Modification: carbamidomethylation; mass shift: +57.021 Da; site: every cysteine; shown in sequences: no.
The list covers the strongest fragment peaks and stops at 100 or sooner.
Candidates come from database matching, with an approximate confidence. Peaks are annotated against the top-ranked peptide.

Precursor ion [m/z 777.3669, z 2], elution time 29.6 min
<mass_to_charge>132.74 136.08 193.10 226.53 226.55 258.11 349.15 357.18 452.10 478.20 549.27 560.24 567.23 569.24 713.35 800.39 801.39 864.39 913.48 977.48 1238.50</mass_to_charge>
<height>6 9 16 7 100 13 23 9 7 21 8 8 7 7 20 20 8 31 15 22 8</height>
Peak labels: 136.08 (imm Y), 193.10 (a2), 349.15 (b3), 357.18 (internal QEV), 478.20 (b4), 560.24 (b5-NH3), 713.35 (y7-CH4SO), 800.39 (y8-CH4SO), 864.39 (y8), 977.48 (y9)
Possible identities: {"GYQEVISPNM(+15.99)SNAK": "90%"}
Modified residues: oxidation on M10 | Calculated monoisotopic mass: 1552.7192 Da | Bonds covered: 4 of 13 | Protein: Probable threonine--tRNA ligase, cytoplasmic (FOMPIDRAFT_1026618, S8F2H6) | Position in protein: 366-379 | Stretches of unproven order: G1-Q3, S7-K14

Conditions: Sample origin: Fomitopsis pinicola. Digested with trypsin. Data acquired on Orbitrap Exploris 480.